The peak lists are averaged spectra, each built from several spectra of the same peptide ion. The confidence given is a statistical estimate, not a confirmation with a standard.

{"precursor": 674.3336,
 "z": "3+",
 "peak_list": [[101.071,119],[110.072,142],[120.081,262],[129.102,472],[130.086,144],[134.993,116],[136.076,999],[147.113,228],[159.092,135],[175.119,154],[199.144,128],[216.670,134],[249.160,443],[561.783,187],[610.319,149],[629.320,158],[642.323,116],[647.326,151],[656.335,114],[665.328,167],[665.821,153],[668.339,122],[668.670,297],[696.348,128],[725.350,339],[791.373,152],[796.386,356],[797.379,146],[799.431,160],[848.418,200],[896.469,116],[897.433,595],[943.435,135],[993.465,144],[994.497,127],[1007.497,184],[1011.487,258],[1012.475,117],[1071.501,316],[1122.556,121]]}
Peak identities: 136.076 is immonium Y, 897.433 is y(9), 129.102 is y(1)-H2O, 796.386 is y(8), 725.350 is y(7), 1011.487 is b(8), 147.113 is y(1), 848.418 is b(7), 610.319 is y(6), 797.379 is y(8) iso1, 130.086 is y(1)-NH3, 993.465 is b(8)-H2O, 101.071 is immonium Q, 1012.475 is b(8) iso1
Best hit: EGQEKIYYITADSYAAAK
Confidence in the match: high
Mods: none | Calculated monoisotopic mass: 2019.9789 Da | Intensity explained: 49% | Protein's organism: Escherichia coli

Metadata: Source species: Escherichia coli. The technique used to fragment the peptides was HCD.